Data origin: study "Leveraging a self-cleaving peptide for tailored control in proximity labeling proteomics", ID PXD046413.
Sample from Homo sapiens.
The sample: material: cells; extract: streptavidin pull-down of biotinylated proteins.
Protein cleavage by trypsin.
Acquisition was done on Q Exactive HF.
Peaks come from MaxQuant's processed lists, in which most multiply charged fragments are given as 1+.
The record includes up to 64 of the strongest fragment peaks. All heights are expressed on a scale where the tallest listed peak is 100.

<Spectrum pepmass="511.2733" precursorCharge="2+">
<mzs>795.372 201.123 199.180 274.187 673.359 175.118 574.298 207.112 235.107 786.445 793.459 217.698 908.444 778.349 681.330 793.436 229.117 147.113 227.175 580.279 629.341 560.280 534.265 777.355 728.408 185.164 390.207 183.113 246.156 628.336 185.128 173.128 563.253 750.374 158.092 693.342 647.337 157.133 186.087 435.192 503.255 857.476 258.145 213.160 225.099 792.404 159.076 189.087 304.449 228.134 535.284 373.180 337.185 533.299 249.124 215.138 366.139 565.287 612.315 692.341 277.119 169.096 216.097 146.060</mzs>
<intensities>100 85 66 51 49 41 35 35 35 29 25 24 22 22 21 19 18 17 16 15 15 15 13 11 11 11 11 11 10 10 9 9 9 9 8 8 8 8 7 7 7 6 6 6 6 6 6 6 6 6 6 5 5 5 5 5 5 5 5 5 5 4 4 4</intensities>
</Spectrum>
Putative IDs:
* LLNTW(+3.99)TNR (prob. 90%)
Modified residues: oxidation to kynurenine on W5; Molecular formula: C44H72N14O14; Calculated mass: 1020.5352 Da; Mass error: -3.1 ppm; Explained intensity: 31%; Backbone bonds with an ion: 5 of 7; Protein's organism: Homo sapiens; Neutral mass: 1020.532 Da; Order not shown by the fragments: T6-N7
Fragment ions: {"158.092": "y1-NH3+", "175.118": "y1+", "199.180": "a2+", "227.175": "b2+", "373.180": "y3-NH3+", "390.207": "y3+", "563.253": "y4-NH3+", "580.279": "y4+", "681.330": "y5+", "777.355": "y6-H2O+", "778.349": "y6-NH3+", "795.372": "y6+"}